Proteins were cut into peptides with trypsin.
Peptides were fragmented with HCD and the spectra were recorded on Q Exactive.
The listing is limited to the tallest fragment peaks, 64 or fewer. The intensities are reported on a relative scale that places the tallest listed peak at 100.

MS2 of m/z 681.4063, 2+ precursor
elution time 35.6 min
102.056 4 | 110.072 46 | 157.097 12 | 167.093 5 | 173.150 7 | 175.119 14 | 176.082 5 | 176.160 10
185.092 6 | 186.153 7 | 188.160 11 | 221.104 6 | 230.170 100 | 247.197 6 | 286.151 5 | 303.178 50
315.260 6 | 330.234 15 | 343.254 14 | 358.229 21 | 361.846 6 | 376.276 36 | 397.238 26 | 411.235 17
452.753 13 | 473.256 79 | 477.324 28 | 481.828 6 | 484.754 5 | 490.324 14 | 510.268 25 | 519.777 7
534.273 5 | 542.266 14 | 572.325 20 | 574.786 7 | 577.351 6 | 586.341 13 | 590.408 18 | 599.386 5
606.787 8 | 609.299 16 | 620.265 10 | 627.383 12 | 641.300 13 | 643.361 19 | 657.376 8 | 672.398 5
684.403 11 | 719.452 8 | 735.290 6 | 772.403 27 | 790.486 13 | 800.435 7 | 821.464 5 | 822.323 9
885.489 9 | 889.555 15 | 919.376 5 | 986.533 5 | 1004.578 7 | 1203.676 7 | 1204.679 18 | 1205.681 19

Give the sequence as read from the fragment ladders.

Precursor at m/z 681.4063 and 2+, hence neutral mass 1360.798 Da.

y-ion series, C-terminus onward, starting at 19.018 (water plus a proton):
y1 376.276: +357.258 = K(+229.16)
y2 477.324: +101.048 = T
y3 590.408: +113.084 = L/I
y4 719.452: +129.044 = E
y5 790.486: +71.034 = A
y6 889.555: +99.069 = V
y7 1004.578: +115.023 = D
The whole peptide (MH+) lies 357.23 above the last y ion, matching Q with the terminal +229.16

Take a proton (1.007) as the start and read the b series from the N-terminus:
b1 358.229: +357.222 = Q with the terminal +229.16
b2 473.256: +115.027 = D
b3 572.325: +99.069 = V
b4 643.361: +71.036 = A
b5 772.403: +129.042 = E
b6 885.489: +113.086 = L/I
b7 986.533: +101.044 = T
Beyond the last b ion, up to the whole peptide (MH+, less water): 357.26 = K(+229.16)

Record: peptide (+229.16)-QDVAEITK(+229.16), matched; mass 1360.797 Da, calculated. The steps do not tell L from I, so the letters chosen there are not shown by the ladders.

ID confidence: very high, 99%
What each peak is:
intact tag: 230.170
b2: 473.256
y1: 376.276
y2: 477.324
b5: 772.403
b1: 358.229
b3: 572.325
b4: 643.361
y3: 590.408
y6: 889.555
a1: 330.234
y5: 790.486
b6: 885.489
y4: 719.452
y7: 1004.578
prec-H2O++: 672.398
b7: 986.533
imm(E): 102.056